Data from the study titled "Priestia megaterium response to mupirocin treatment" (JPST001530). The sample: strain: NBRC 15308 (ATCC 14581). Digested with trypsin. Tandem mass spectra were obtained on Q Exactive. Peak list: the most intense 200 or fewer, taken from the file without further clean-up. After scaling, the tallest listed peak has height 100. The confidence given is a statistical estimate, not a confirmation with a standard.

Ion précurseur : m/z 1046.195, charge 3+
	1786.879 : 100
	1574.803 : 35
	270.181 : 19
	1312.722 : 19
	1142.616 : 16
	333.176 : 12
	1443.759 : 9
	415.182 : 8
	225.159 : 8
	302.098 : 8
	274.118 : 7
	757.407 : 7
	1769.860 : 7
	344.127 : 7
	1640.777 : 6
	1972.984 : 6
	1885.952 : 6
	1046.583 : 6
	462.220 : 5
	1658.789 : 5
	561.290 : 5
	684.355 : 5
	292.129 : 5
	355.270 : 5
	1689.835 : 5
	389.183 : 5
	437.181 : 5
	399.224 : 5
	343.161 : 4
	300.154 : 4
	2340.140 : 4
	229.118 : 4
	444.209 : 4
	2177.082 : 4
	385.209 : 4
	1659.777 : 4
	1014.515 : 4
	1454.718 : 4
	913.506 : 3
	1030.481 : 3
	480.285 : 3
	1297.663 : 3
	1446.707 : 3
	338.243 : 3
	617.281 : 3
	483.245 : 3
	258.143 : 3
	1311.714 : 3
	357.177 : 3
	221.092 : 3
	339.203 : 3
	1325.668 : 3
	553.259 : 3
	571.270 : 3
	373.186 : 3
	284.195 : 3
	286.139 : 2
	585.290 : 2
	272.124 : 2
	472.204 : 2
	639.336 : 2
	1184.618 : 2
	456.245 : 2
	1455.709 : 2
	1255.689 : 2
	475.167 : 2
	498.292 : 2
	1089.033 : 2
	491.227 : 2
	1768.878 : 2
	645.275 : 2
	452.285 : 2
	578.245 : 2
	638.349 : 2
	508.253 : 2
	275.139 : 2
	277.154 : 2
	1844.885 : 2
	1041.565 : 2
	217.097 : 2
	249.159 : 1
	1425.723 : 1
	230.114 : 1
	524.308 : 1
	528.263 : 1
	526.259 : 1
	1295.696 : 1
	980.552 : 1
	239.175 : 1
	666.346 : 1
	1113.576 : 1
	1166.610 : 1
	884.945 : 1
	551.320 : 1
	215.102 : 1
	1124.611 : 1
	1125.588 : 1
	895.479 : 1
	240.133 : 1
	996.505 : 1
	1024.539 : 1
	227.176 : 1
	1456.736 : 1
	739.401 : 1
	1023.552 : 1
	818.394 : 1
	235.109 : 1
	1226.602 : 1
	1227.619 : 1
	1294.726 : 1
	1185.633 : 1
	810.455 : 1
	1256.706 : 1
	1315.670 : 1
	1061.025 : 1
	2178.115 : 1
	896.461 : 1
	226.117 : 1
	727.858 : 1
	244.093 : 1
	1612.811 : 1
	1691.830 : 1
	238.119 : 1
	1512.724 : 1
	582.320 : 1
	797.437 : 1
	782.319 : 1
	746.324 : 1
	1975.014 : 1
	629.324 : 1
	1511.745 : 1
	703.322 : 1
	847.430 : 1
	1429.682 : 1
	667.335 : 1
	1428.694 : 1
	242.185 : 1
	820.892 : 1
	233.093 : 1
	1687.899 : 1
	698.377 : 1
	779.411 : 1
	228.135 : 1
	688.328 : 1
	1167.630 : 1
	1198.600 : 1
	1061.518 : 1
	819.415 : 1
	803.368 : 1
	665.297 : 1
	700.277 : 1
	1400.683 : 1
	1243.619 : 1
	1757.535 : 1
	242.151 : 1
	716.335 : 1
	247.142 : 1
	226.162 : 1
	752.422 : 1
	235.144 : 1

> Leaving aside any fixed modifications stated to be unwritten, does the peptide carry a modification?
No reportable modification.

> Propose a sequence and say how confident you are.
VGLIDADIYGFSVPDMMGITQRPVVEGEK (0.99)

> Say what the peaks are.
217.10 (internal FS-H2O) | 221.09 (internal YG) | 227.18 (internal LI) | 229.12 (internal ID) | 230.11 (internal TQ) | 235.11 (internal FS) | 242.19 (a(3)+) | 249.16 (internal IY-CO) | 258.14 (y(2)-H2O+) | 270.18 (b(3)+) | 274.12 (internal GFS-H2O) | 277.15 (internal IY) | 284.20 (internal GLI) | 286.14 (internal VEG) | 292.13 (internal GFS) | 300.15 (internal IDA) | 302.10 (internal DAD) | 333.18 (y(3)+) | 344.13 (internal PDM) | 385.21 (internal VVEG) | 399.22 (internal GLID) | 415.18 (internal IDAD) | 444.21 (y(4)-H2O+) | 462.22 (y(4)+) | 475.17 (internal PDMM) | 480.29 (b(5)-H2O+) | 498.29 (b(5)+) | 551.32 (b(6)-H2O+) | 561.29 (y(5)+) | 645.28 (internal PDMMGI) | 666.35 (b(7)-H2O+) | 684.36 (b(7)+) | 739.40 (y(7)-H2O+) | 757.41 (y(7)+) | 797.44 (b(8)+) | 884.95 (y(16)-H2O++) | 913.51 (y(8)+) | 1023.55 (y(9)-H2O+) | 1024.54 (y(9)-NH3+) | 1041.57 (y(9)+) | 1089.03 (y(20)++) | 1124.61 (y(10)-H2O+) | 1125.59 (y(10)-NH3+) | 1142.62 (y(10)+) | 1255.69 (y(11)+) | 1295.70 (y(12)-NH3+) | 1312.72 (y(12)+) | 1443.76 (y(13)+) | 1574.80 (y(14)+) | 1689.84 (y(15)+) | 1768.88 (y(16)-H2O+) | 1769.86 (y(16)-NH3+) | 1786.88 (y(16)+) | 1885.95 (y(17)+) | 1972.98 (y(18)+) | 2177.08 (y(20)+) | 2340.14 (y(21)+)

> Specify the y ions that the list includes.
y3, y4, y5, y7, y8, y9, y10, y11, y12, y13, y14, y15, y16, y17, y18, y20 and y21.

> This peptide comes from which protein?
Iron-sulfur cluster carrier protein (BG04_2446, A0A0B6AK71), residues 138 to 166.

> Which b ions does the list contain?
b3, b5, b7 and b8.

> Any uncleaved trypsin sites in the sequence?
It has none.